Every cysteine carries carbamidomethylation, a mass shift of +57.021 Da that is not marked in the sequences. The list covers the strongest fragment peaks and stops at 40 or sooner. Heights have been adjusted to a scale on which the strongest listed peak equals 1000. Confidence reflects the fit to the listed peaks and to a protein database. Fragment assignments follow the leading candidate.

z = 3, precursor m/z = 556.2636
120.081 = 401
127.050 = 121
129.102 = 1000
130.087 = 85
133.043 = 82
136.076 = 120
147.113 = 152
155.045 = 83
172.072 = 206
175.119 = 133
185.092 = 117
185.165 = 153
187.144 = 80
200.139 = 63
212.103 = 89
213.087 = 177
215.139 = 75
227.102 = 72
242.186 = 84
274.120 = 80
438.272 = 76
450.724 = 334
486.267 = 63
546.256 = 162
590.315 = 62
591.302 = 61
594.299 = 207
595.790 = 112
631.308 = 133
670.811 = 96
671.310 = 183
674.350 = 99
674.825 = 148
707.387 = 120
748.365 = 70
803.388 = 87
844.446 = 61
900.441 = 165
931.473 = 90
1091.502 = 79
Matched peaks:
ion	m/z
y1 +R	175.119
y5	594.299
y6 +L	707.387
y7 +H	844.446
y8 +S	931.473
y9 +C	1091.502
y9 2+	546.256
y10 2+ +V	595.790
y11 2+ +A	631.308
y12 2+ +S	674.825
y13 2+ +F	748.365
b2 +GN	172.072
b2-NH3	155.045
Imm-F	120.081
Imm-C(cam)	133.043
Imm-Y	136.076
Possible identities: {"GNFSAVCSHLGYQAR": "almost certain, 99%"}
Mods: only the fixed ones; Error: +0.5 ppm; Backbone bonds with an ion: 10 of 14; Taxon: Ectocarpus siliculosus; Order not shown by the fragments: G1-N2, G11-A14

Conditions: The sample originates from Ectocarpus siliculosus. Enzymatic digestion was performed using trypsin. Fragmentation: HCD; instrument: Q Exactive HF-X.